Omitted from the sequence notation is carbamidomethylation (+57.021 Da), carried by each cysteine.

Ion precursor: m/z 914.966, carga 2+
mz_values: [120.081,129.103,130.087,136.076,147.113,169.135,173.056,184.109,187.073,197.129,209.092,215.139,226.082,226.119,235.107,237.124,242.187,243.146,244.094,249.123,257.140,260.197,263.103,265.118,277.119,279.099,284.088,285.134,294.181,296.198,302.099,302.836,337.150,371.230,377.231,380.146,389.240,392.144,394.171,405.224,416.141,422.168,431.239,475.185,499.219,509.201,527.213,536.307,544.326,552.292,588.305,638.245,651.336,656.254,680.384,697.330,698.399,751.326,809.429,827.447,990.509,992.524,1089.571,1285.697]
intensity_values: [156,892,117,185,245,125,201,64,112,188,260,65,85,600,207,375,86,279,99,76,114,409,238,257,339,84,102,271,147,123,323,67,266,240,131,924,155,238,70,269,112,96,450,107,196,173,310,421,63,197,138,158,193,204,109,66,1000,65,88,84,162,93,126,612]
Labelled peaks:
mz,ion
147.113,y1+
294.181,y2+
431.239,y3+
544.326,y4+
698.399,y6+
827.447,y7+
990.509,y8+
1089.571,y9+
1285.697,y11+
173.056,b2+
302.099,b3+
416.141,b4+
129.103,y1-H2O+
130.087,y1-NH3+
809.429,y7-H2O+
284.088,b3-H2O+
527.213,b5-NH3+
296.198,internal-PVV
405.224,internal-PGIH
552.292,internal-PGIHF
588.305,internal-PVVYE
120.081,Imm-F
136.076,Imm-Y
Match: DGENKPVVYEPGIHFK (99%)
PTMs: none
Theoretical neutral mass: 1827.9155 Da
Intensity explained: 42%
Bond coverage: 12 of 15
Species: Proteus mirabilis
Observed mass: 1827.917 Da

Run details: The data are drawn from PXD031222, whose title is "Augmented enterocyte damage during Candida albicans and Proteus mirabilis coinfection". The study covers Candida albicans and Proteus mirabilis HI4320. Experimental condition: strain: HI4320; medium: KBM cell culture medium; treatment: none (unconditioned medium); time: 5 h. Protease for the digest: trypsin. Instrument of acquisition: Q Exactive HF.